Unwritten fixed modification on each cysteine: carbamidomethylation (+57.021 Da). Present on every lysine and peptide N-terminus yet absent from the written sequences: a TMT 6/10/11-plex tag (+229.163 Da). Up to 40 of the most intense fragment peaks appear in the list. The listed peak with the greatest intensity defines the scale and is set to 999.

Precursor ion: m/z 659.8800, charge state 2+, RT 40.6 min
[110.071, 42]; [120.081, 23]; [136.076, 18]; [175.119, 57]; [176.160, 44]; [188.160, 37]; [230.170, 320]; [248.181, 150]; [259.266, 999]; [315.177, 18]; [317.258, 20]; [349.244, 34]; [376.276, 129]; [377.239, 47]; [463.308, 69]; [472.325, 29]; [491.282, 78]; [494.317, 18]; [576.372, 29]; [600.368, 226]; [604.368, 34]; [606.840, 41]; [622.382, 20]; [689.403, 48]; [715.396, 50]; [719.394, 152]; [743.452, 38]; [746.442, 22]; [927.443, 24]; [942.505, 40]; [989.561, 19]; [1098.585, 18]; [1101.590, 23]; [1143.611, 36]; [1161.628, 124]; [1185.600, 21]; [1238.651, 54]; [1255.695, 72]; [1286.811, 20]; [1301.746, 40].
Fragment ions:
H immonium 110.071
F immonium 120.081
whole tag 230.170
a_1 349.244
y_1 376.276
b_1 377.239
y_2 463.308
b_2 491.282
a_3 576.372
y_3 600.368
b_3 604.368
y_4 715.396
b_4 719.394
Top hit: FNLN[Deamidated]HSK
Assignment confidence: high, 99%
Alternatives: none found
PTMs: deamidation on N4
Elemental formula: C54[13C]8H97N13[15N]2O16
Mass error: +0.6 ppm
Matched intensity: 38%
Bond coverage: 6 of 6
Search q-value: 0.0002
Organism: Bacillus subtilis
Order not fixed by the main ion series: none

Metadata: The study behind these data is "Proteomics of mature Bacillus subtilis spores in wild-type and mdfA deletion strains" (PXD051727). The sample originates from Bacillus subtilis PY79. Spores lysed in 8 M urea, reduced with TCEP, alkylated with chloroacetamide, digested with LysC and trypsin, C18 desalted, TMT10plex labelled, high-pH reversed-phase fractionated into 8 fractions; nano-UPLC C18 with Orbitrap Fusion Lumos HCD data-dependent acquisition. Experimental condition: strain: PY79; material: mature spores; extract: high pH reversed-phase peptide fraction; fraction: 5. Proteolytic enzyme: trypsin.